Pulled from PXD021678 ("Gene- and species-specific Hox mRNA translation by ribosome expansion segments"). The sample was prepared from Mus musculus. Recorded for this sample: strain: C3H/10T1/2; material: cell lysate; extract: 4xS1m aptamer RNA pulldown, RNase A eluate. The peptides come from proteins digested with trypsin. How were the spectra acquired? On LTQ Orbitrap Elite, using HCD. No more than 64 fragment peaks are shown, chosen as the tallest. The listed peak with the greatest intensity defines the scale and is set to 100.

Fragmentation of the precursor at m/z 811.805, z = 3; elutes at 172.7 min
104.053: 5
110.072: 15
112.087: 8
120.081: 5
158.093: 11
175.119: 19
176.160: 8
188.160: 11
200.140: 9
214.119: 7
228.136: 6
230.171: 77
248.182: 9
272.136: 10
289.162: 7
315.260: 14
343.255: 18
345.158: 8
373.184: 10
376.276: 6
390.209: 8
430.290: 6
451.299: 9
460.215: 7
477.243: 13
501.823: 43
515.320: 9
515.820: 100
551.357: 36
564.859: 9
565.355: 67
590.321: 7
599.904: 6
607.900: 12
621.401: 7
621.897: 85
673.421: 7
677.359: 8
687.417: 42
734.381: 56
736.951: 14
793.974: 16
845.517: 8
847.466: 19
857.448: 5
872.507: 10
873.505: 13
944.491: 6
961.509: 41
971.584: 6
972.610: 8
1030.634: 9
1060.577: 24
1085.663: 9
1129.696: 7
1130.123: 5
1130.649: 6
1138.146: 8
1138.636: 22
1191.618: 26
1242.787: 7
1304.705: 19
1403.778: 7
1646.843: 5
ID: [TMT6plex]-LSK[TMT6plex]NEVLMVNIGSLSTGGR - 99%
PTMs: a TMT 6/10/11-plex tag on the N-terminus and a TMT 6/10/11-plex tag on K3
Theoretical neutral mass: 2432.3827 Da
Cleavages seen: 17 of 18
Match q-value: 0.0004
Neutral mass: 2432.393 Da
Order taken from the database: none
Annotation: 175.12 = y1, 289.16 = y3, 390.21 = y4, 477.24 = y5, 590.32 = y6, 677.36 = y7, 734.38 = y8, 847.47 = y9, 961.51 = y10, 1060.58 = y11, 1191.62 = y12, 1304.71 = y13, 1403.78 = y14, 1646.84 = y16, 343.26 = b1, 430.29 = b2, 451.30 = b4++, 1030.63 = b5, 515.82 = b5++, 1129.70 = b6, 565.36 = b6++, 1242.79 = b7, 621.90 = b7++, 687.42 = b8++, 736.95 = b9++, 793.97 = b10++, 158.09 = y1-NH3, 272.14 = y3-NH3, 373.18 = y4-NH3, 460.22 = y5-NH3, 315.26 = a1, 200.14 = internal NI-CO, 214.12 = internal VN, 228.14 = internal NI, 345.16 = internal MVN, 104.05 = immonium M, 112.09 = immonium R-NH3, 230.17 = whole tag